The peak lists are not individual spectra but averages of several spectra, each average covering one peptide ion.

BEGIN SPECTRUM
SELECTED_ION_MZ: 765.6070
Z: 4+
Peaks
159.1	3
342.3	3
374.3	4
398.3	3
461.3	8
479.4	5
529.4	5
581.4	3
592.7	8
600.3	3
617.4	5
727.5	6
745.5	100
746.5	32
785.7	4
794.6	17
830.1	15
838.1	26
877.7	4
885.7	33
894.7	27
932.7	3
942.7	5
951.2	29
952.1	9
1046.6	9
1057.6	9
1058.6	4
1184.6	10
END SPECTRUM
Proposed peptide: LHFHDC[Carbamidomethyl]FVQGC[Carbamidomethyl]DASLLLDSVPGMPSEK, high, 90%
Mods: carbamidomethylation on C6 and carbamidomethylation on C11; Formula: C133H203N35O42S3; Intensity explained: 81%; Order taken from the database: L1-F3, H4-F7, V8-Q9, G10-C11, D12-A13, D18-V20, P21-K27
Assigned peaks: 398.3 is b3, 479.4 is b7^2, 592.7 is b9^2, 727.5 is y7-H2O, 745.5 is y7, 746.5 is y7 M+1, 794.6 is b13^2, 830.1 is y16^2, 838.1 is b14^2, 885.7 is b15-H2O^2, 894.7 is b15^2, 951.2 is b16^2, 1046.6 is y10, 1184.6 is b9

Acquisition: The biological source of the sample is Zea mays. The technique used to fragment the peptides was HCD. Fragment masses are of low resolution, good to about 0.5 m/z.